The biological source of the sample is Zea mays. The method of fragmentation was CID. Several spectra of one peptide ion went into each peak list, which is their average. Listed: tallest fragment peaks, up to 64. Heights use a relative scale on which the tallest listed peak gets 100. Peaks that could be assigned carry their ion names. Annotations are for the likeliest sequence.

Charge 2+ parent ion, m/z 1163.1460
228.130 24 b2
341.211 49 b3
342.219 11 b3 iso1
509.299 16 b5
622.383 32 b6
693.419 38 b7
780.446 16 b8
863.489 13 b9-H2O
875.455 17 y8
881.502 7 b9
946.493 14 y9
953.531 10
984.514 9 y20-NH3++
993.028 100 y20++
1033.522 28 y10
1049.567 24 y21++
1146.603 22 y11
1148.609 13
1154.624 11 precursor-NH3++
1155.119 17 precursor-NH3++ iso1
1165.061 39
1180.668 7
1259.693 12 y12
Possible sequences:
- NIIPAIASTNAIISAAC[Carbamidomethyl]ALEALK	99%
Modifications: carbamidomethylation on C17
Formula: C102H177N27O32S
Matched intensity: 87%